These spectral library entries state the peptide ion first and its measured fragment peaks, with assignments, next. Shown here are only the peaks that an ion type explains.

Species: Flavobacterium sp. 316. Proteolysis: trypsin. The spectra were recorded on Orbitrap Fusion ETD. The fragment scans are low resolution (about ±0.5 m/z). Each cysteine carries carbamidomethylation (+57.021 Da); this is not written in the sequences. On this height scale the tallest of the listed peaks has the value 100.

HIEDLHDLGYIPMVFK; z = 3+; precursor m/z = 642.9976
120.18 [19%] F immonium
129.10 [46%] y1-H2O
136.14 [41%] Y immonium
147.15 [70%] y1
223.18 [97%] a2
251.21 [73%] b2
294.17 [71%] y2
373.37 [24%] b6^2+
393.30 [27%] y3
430.91 [100%] b7^2+
449.26 [15%] y7^2+
495.27 [68%] b4
496.21 [22%] b4 13C
515.90 [75%] b9^2+
597.50 [49%] b10^2+
608.32 [52%] b5
609.31 [20%] b5 13C
621.39 [91%] y5
622.46 [31%] y5 13C
654.07 [27%] b11^2+
954.48 [26%] y8
Conf.: 0.99

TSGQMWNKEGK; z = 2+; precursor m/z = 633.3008
147.10 [46%] y1
159.16 [33%] W immonium
161.16 [71%] a2
186.15 [67%] y2-H2O
189.10 [64%] b2
204.21 [69%] y2
333.23 [44%] y3
346.21 [23%] a4
374.27 [40%] b4
461.36 [82%] y4
510.99 [38%] y8^2+
575.34 [45%] y5
761.49 [100%] y6
762.40 [25%] y6 13C
892.47 [48%] y7
916.54 [24%] b8-NH3
1060.58 [25%] y9-NH3
Conf.: 0.99